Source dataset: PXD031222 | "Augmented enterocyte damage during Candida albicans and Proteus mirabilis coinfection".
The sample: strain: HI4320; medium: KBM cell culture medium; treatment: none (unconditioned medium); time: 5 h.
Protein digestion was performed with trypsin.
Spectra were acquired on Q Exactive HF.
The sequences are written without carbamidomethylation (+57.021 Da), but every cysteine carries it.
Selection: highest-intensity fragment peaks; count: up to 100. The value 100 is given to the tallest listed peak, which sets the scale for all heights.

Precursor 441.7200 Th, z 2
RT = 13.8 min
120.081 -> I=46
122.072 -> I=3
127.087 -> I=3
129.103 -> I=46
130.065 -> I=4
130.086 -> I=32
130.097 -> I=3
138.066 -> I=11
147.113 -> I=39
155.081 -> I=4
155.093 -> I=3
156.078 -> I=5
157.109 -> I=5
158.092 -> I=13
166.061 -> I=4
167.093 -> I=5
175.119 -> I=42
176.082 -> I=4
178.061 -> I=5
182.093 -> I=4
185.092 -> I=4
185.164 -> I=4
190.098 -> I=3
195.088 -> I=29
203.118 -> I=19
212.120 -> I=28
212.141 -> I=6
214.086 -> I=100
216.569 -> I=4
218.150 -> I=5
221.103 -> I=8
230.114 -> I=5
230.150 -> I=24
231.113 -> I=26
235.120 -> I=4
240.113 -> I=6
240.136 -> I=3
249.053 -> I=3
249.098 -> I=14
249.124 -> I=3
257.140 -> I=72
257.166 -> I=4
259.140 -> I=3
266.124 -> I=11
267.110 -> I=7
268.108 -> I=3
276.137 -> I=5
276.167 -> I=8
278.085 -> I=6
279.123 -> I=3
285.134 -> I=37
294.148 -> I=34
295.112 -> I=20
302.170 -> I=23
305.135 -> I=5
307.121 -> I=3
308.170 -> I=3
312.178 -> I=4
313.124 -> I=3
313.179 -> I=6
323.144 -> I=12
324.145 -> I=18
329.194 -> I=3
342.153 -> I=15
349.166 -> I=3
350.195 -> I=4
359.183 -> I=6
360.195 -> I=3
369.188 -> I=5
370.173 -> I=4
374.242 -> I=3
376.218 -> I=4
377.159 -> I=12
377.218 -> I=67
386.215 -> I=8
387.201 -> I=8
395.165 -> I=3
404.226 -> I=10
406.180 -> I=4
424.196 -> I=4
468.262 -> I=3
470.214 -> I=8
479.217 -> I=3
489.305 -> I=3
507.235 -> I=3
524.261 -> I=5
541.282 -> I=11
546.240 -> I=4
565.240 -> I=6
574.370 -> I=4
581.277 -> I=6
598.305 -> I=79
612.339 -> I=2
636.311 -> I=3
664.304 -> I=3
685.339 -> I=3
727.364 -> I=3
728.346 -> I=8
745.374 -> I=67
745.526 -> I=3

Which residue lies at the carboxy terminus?
R, that is, arginine.

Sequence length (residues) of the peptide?
7 amino acid residues.

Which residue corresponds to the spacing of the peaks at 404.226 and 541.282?
The spacing comes out at 137.056. That corresponds to histidine (H), residue mass 137.059.

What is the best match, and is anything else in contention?
HFGHQTR
Reliability: 0.99

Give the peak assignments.
598.305,y5
257.140,a2
745.374,y6
120.081,imm. F
175.119,y1
285.134,b2
324.145,b3-H2O
342.153,b3
158.092,y1-NH3
323.144,internal-GHQ
541.282,y4
404.226,y3
386.215,y3-H2O
276.167,y2
387.201,y3-NH3
728.346,y6-NH3
470.214,internal-FGHQ
240.113,b4^2
581.277,y5-NH3
157.109,y1-H2O
524.261,y4-NH3
424.196,internal-GHQT
259.140,y2-NH3
479.217,b4
727.364,y6-H2O

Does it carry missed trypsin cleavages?
No missed sites.